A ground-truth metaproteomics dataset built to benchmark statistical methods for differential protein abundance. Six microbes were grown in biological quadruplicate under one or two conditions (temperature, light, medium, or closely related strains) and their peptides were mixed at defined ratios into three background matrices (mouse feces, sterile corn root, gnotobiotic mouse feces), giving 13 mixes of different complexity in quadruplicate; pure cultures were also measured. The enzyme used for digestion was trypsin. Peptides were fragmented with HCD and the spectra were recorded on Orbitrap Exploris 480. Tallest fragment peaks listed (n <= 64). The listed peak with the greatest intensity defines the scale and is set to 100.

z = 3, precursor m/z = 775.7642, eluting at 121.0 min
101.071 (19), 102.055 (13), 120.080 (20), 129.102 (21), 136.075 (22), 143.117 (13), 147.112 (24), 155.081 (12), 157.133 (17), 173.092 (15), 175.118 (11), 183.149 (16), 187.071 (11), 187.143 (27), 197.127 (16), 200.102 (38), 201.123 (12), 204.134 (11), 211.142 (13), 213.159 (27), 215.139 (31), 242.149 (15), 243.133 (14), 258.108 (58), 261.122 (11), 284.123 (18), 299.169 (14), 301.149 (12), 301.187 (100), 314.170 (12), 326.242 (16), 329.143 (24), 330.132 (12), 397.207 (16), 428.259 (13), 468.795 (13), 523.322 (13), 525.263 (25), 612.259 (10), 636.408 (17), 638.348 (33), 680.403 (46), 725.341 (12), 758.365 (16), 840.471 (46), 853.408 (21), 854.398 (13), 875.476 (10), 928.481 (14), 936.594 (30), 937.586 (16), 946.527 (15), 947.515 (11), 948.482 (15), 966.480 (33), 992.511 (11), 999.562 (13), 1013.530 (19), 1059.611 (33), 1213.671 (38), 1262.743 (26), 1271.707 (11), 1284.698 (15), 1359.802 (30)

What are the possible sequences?
1. ADAAPDAIQLPPGTAPLLQAIPGK, 0.99

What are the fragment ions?
147.112 (y1); 204.134 (y2); 301.187 (y3); 936.594 (y9); 468.795 (y9^2); 1262.743 (y13); 1359.802 (y14); 680.403 (y14^2); 187.071 (b2); 258.108 (b3); 329.143 (b4); 612.259 (b7); 725.341 (b8); 853.408 (b9); 966.480 (b10); 129.102 (y1-H2O); 948.482 (b10-H2O); 301.149 (a4); 284.123 (int. APD); 397.207 (int. PDAI); 523.322 (int. PLLQA); 525.263 (int. PDAIQ); 636.408 (int. PLLQAI); 638.348 (int. PDAIQL); 101.071 (immonium Q)

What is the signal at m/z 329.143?
The peak at m/z 329.143 comes from b4, that is, the first 4 residues (ADAA), charge 1+.

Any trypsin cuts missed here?
No.

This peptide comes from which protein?
Aldolase (RL0646, Q1MLL3, Rhizobium johnstonii), residues 46 to 69 (other genes whose proteins hold it: 1).

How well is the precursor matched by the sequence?
The deviation from the calculated m/z of 775.7653 is -1.4 ppm.